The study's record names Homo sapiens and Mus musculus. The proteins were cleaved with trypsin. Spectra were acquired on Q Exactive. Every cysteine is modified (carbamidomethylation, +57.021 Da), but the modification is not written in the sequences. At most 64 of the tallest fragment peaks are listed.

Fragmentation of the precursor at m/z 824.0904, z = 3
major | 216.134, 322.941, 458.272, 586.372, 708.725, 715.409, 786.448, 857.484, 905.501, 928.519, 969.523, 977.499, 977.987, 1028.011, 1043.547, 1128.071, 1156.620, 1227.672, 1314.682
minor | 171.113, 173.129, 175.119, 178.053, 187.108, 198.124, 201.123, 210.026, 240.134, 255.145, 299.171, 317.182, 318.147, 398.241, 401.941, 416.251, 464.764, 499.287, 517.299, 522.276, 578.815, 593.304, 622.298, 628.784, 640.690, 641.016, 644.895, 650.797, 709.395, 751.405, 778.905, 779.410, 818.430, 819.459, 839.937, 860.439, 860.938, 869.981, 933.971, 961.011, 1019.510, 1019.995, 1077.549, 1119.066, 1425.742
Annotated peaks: {"175.119": "y1 +R", "458.272": "y4 +PSV", "586.372": "y5 +K", "715.409": "y6 +E", "786.448": "y7 +A", "857.484": "y8 +A", "928.519": "y9 +A", "464.764": "y9²⁺", "1043.547": "y10 +D", "522.276": "y10²⁺", "578.815": "y11²⁺ +I", "1227.672": "y12 +A", "778.905": "y15²⁺ +NQS", "860.439": "y16²⁺ +Y", "933.971": "y17²⁺ +F", "1028.011": "y19²⁺ +TS", "1077.549": "y20²⁺ +V", "1128.071": "y21²⁺ +T", "216.134": "b2 +SK", "317.182": "b3 +T", "416.251": "b4 +V", "517.299": "b5 +T", "751.405": "b7 +SF", "622.298": "b11²⁺", "1425.742": "y14-NH3", "1119.066": "y21-H2O²⁺", "198.124": "b2-H2O", "299.171": "b3-H2O", "398.241": "b4-H2O", "499.287": "b5-H2O", "173.129": "int. TV-CO", "187.108": "int. SV", "201.123": "int. TV", "779.410": "y15²⁺ iso1", "860.938": "y16²⁺ iso1"}
ID: SKTVTSFYNQSAIDAAAEKPSVR (99%)
PTMs: none
Calculated monoisotopic mass: 2469.2500 Da
Precursor error: -0.2 ppm
Share of listed intensity explained: 63%
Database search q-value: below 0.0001
Observed mass: 2469.249 Da